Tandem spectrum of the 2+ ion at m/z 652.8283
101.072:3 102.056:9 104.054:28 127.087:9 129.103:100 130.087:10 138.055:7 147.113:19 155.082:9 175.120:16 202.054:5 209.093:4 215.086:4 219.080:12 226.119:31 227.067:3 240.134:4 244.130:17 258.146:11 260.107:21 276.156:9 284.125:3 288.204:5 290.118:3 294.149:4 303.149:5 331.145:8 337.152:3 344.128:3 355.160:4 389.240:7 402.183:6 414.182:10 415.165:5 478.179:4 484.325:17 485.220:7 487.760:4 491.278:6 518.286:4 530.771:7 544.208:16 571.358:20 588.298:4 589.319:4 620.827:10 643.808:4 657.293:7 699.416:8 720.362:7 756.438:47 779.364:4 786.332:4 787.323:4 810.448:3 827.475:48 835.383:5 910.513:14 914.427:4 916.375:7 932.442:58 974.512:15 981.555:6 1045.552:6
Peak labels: [(101.07, "a(2)"), (104.05, "M immonium"), (175.12, "y(1)"), (260.11, "b(3)"), (288.20, "y(2)"), (290.12, "internal AM[Oxidation]A"), (303.15, "a(4)"), (331.15, "b(4)"), (414.18, "b(5)-CH4SO"), (478.18, "b(5)"), (484.33, "y(4)"), (485.22, "b(6)-CH4SO"), (487.76, "y(9)²⁺"), (571.36, "y(5)"), (620.83, "precursor-CH4SO²⁺"), (699.42, "y(6)"), (756.44, "y(7)"), (810.45, "y(8)-NH3"), (827.48, "y(8)"), (910.51, "y(9)-CH4SO"), (974.51, "y(9)"), (981.56, "y(10)-CH4SO"), (1045.55, "y(10)")]
Peptide candidates:
1. AGMAM[Oxidation]AGQSPVLR	firm, 99%
Mods: oxidation on M5; Elemental formula: C53H93N17O17S2; Calculated mass: 1303.6377 Da; Precursor mass error: +3.3 ppm; Intensity explained: 41%; Bonds covered: 9 of 12; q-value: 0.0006; Termini: one end was not made by the enzyme

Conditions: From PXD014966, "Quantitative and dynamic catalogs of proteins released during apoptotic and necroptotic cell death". The sample analysed here came from Homo sapiens. Conditions of this sample: time: 7 h; method: label-free. Digestion was done with trypsin. Which fragmentation method? HCD.